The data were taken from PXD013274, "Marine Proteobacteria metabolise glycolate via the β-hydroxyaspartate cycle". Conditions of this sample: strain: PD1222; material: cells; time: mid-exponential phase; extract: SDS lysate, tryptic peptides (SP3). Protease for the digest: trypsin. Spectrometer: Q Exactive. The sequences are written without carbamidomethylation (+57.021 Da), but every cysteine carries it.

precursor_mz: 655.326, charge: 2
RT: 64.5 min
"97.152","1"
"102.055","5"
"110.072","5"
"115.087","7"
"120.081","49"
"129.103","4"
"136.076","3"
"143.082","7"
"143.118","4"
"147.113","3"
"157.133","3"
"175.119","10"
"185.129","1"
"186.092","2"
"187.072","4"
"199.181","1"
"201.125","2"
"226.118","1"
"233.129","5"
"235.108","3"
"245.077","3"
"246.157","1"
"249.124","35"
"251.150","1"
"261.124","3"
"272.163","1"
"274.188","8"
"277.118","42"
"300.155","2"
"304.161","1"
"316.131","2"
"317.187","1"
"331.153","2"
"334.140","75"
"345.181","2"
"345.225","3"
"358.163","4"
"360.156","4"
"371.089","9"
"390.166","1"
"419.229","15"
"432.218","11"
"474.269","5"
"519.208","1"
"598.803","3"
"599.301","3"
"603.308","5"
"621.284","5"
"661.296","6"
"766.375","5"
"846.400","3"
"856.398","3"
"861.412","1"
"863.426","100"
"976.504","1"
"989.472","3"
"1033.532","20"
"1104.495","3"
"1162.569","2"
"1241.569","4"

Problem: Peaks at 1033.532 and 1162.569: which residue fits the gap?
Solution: Subtraction gives 129.037, which matches the residue mass of glutamate (E) (129.043).

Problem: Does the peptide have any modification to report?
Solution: No, there is none to report.

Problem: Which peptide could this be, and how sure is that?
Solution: FEGLPYEEVAR (secure)

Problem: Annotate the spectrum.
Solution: 175.119 -> y(1)+; 246.157 -> y(2)+; 345.225 -> y(3)+; 474.269 -> y(4)+; 603.308 -> y(5)+; 766.375 -> y(6)+; 863.426 -> y(7)+; 432.218 -> y(7)++; 976.504 -> y(8)+; 1033.532 -> y(9)+; 1162.569 -> y(10)+; 277.118 -> b(2)+; 334.140 -> b(3)+; 846.400 -> y(7)-NH3+; 316.131 -> b(3)-H2O+; 249.124 -> a(2)+; 187.072 -> int. EG; 233.129 -> int. PY-CO; 261.124 -> int. PY; 300.155 -> int. EGL; 358.163 -> int. EEV; 390.166 -> int. PYE; 519.208 -> int. PYEE; 102.055 -> Imm-E; 120.081 -> Imm-F; 136.076 -> Imm-Y

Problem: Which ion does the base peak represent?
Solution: m/z 863.426 is labelled y(7)+, which refers to the last 7 residues (PYEEVAR), charge 1+.

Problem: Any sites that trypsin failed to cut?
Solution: Zero missed sites.

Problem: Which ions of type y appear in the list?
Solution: y1, y2, y3, y4, y5, y6, y7, y8, y9 and y10.